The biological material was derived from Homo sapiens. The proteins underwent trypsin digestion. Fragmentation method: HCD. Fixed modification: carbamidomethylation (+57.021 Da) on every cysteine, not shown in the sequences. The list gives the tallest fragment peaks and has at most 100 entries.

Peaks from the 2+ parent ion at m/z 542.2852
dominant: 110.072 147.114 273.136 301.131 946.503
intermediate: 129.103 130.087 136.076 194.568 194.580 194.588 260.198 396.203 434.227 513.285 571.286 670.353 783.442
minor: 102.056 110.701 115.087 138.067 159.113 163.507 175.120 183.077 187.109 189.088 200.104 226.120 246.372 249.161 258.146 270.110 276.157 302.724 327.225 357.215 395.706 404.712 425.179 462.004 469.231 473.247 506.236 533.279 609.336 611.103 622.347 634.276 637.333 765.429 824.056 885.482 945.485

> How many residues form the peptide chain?
It has 9 residues.

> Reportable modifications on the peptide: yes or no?
No, none.

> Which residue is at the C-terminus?
The residue is lysine (K).

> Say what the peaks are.
147.114 y1
276.157 y2
434.227 y4
571.286 y5
670.353 y6
783.442 y7
946.503 y8
301.131 b2
513.285 b4
404.712 b7++
469.231 b8++
129.103 y1-H2O
130.087 y1-NH3
258.146 y2-H2O
765.429 y7-H2O
396.203 b3-H2O
395.706 b7-H2O++
273.136 a2
533.279 precursor-H2O++
425.179 internal HTGE
102.056 imm. E
110.072 imm. H
136.076 imm. Y

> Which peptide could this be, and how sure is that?
HYLVHTGEK
Posterior probability: 99%